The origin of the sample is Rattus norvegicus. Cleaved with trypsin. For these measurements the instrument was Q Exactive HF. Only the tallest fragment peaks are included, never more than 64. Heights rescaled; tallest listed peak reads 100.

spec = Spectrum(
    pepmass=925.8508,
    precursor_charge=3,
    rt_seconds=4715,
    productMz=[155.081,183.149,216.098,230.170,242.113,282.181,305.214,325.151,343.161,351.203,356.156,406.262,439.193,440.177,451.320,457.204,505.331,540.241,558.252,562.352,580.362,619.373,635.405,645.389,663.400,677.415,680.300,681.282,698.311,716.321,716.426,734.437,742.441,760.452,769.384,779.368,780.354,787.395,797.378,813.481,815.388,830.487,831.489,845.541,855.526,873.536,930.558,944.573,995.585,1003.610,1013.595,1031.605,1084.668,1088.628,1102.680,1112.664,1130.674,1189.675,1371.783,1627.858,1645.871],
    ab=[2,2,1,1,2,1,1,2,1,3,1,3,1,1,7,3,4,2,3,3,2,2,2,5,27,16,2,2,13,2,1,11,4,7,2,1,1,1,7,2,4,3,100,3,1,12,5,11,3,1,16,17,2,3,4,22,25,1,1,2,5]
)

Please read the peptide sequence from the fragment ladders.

The 3+ precursor ion, m/z 925.8508, has neutral mass 2774.531 Da.

From a start of water plus a proton (19.018), the y ions read from the C-terminal end:
y1 451.320: +432.302 = K(+304.21)
y2 580.362: +129.042 = E
y3 677.415: +97.053 = P
y4 734.437: +57.022 = G
y5 831.489: +97.052 = P
y6 930.558: +99.069 = V
y8 1088.628: +158.070 = possibly A + S, or G + T
y9 1189.675: +101.047 = T
y? 1645.871: +456.196 = a gap (residues unknown)
Intact peptide (MH+) less the final y ion: 1129.67 = a gap (residues unknown)

Beginning at a proton (1.007), read the b ions from the N-terminus:
b1 406.262: +405.255 = T with the terminal +304.21
b2 505.331: +99.069 = V
b3 562.352: +57.021 = G
b4 663.400: +101.048 = T
b5 760.452: +97.052 = P
b6 873.536: +113.084 = L/I
b7 944.573: +71.037 = A
b8 1031.605: +87.032 = S
b9 1130.674: +99.069 = V
b? 1371.783: +241.109 = a gap (residues unknown)

Given the precursor mass, the b ion at 1371.783 and the y ion at 1189.675 break bonds that are 215.09 apart: possibly N + T, or Q + S

These steps get as far as [+304.2071]-TVGTPLASV<gap 241.109><gap 215.09>T<gap 158.070>VPGPEK[+304.2071], leaving the gaps open. Each L may be isoleucine.

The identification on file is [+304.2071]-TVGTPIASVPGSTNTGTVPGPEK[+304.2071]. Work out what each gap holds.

241.109 = PGS (calculated 241.106)
215.09 = TN (calculated 215.091)
158.070 = GT (calculated 158.069)
Peptide mass: 2774.531 Da (calculated).

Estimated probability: 95%
Peak assignments:
- 451.320: y1
- 580.362: y2
- 677.415: y3
- 734.437: y4
- 831.489: y5
- 930.558: y6
- 1088.628: y8
- 1189.675: y9
- 1645.871: y14
- 406.262: b1
- 505.331: b2
- 562.352: b3
- 663.400: b4
- 760.452: b5
- 873.536: b6
- 944.573: b7
- 1031.605: b8
- 1130.674: b9
- 1371.783: b12
- 716.426: y4-H2O
- 813.481: y5-H2O
- 1627.858: y14-H2O
- 645.389: b4-H2O
- 742.441: b5-H2O
- 855.526: b6-H2O
- 1013.595: b8-H2O
- 1112.664: b9-H2O
- 635.405: a4
- 845.541: a6
- 1003.610: a8
- 1102.680: a9
- 155.081: internal-PG
- 216.098: internal-TN
- 242.113: internal-PGS
- 282.181: internal-PIA
- 343.161: internal-PGST
- 351.203: internal-VPGP
- 457.204: internal-PGSTN
- 558.252: internal-PGSTNT
- 305.214: tag ion